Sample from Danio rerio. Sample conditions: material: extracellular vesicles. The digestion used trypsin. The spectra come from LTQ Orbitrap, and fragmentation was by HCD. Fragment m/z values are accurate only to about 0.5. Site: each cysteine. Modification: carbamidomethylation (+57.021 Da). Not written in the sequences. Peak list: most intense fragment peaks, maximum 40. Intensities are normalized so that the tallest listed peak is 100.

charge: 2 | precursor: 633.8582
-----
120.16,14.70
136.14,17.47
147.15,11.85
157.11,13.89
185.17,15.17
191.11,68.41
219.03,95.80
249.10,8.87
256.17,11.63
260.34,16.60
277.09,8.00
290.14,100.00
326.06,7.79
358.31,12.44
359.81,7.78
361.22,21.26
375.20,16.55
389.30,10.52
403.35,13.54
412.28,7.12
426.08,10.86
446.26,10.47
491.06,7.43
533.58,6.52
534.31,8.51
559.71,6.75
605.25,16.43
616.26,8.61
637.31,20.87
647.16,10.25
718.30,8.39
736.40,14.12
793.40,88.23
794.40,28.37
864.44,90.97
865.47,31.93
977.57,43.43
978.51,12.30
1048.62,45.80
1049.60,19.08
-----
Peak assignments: 147.15 (y1 +K), 389.30 (y3 +EI), 637.31 (y5 +TF), 736.40 (y6 +V), 793.40 (y7 +G), 864.44 (y8 +A), 977.57 (y9 +L), 1048.62 (y10 +A), 219.03 (b2 +AF), 290.14 (b3 +A), 403.35 (b4 +L), 718.30 (y6-H2O), 359.81 (y6-H2O++), 191.11 (a2), 375.20 (a4), 446.26 (a5), 120.16 (Imm-F), 794.40 (y7 13C), 865.47 (y8 13C), 978.51 (y9 13C), 1049.60 (y10 13C)
Peptide call: AFALAGVTFEIK, 99%
Modified residues: none | Chemical formula: C61H95N13O16 | Matched intensity: 78% | Backbone bonds with an ion: 8 of 11 | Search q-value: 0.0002 | Source protein: BOS complex subunit NOMO1 (nomo, X1WEJ6) | Residues: 858-869 | Species: Danio rerio | Measured neutral mass: 1265.702 Da | Residues whose order the peaks leave open: A1-F2, T8-F9, E10-I11